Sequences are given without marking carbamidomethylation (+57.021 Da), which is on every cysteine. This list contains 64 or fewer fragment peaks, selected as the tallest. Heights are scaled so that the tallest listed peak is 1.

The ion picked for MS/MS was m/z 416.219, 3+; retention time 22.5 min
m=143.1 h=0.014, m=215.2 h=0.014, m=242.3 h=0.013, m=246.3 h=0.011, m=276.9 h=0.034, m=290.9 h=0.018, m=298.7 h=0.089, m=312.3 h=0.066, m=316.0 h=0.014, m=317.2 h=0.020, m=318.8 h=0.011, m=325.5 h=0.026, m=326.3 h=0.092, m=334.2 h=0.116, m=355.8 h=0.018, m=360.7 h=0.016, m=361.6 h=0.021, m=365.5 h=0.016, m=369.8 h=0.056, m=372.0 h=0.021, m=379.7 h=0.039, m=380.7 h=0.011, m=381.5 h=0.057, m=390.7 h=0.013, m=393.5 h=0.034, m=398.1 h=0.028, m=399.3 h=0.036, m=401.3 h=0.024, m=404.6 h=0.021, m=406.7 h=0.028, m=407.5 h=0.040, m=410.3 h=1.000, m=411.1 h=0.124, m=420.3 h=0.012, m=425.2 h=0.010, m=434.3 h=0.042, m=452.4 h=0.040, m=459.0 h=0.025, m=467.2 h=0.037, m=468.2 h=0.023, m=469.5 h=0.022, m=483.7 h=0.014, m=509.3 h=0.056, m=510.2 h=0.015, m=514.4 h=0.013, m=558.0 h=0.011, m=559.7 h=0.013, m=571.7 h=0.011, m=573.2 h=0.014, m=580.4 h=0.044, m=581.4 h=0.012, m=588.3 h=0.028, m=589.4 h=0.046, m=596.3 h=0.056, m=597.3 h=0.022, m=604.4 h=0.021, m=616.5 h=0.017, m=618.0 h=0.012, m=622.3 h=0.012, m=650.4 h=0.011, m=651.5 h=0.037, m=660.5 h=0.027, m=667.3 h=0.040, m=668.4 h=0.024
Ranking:
* SHELIASGAAYK (high, 99%)
Mods: none
Explained intensity: 57%
Bond coverage: 5 of 11
Explained peaks:
mz,ion
410.3,p-H2O^3
334.2,y7^2
326.3,b6^2 or a3
298.7,y6^2
596.3,y6
509.3,y5
369.8,b7^2
667.3,y7
452.4,y4
651.5,b6
467.2,b4
597.3,y6+i
510.2,y5+i

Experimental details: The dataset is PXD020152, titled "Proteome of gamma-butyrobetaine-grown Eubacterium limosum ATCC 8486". The sample originates from Eubacterium limosum. The sample: strain: ATCC 8486; genome: CP019962.1; material: cells; treatment: gamma-butyrobetaine as growth substrate; dose: 50 mM; medium: defined anaerobic low salt medium. Proteins were proteolysed with trypsin. Instrument | Orbitrap Fusion. Fragment masses are of low resolution, good to about 0.5 m/z.